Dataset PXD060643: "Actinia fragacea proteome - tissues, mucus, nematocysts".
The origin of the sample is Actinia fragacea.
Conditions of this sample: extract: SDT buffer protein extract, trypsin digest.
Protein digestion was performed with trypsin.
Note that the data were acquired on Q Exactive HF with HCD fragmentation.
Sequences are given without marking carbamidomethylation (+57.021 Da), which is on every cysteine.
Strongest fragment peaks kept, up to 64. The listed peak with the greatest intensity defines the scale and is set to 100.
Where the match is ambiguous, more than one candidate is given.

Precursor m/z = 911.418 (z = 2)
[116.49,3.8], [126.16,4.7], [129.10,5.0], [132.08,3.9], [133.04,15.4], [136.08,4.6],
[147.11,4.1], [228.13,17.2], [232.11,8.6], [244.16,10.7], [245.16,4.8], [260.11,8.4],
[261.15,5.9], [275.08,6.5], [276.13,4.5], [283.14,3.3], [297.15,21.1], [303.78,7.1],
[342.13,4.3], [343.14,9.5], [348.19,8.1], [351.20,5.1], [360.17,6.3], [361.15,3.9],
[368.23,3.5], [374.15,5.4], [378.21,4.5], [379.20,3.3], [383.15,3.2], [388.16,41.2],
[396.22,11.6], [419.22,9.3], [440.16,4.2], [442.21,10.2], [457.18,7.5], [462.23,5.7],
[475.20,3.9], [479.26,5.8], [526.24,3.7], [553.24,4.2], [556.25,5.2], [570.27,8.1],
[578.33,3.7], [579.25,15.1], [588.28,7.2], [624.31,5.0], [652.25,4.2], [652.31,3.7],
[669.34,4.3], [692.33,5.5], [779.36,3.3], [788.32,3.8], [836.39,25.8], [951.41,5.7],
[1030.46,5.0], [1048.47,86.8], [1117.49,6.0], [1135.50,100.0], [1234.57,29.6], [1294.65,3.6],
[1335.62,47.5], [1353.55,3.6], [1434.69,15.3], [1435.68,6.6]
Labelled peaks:
y1-H2O	129.10
imm(C(cam))	133.04
y1	147.11
b2	228.13
internal-CV-CO	232.11
internal-CV	260.11
y3	261.15
internal-NC	275.08
internal-CVT-H2O	343.14
y4	348.19
a3	360.17
internal-CVT	361.15
internal-NCV	374.15
b3	388.16
y5	419.22
internal-NCVT	475.20
b5-H2O	570.27
y6	579.25
b5	588.28
b6-H2O	669.34
y7	692.33
y8	779.36
y9	836.39
y10	951.41
y11-H2O	1030.46
y11	1048.47
y12-H2O	1117.49
y12	1135.50
y13	1234.57
y14	1335.62
y15	1434.69
Peptide candidates:
* LNCVTVSPDGSLCASGGK, probability 0.90
Modified residues: only the fixed ones; Chemical formula: C73H124N22O28S2; Theoretical neutral mass: 1820.8397 Da; Share of listed intensity explained: 74%; Backbone bonds with an ion: 15 of 17; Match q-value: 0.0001; Source protein: Small ribosomal subunit protein RACK1 (LOC116294139, A0A6P8HXZ7); Cleavage: one end was not made by the enzyme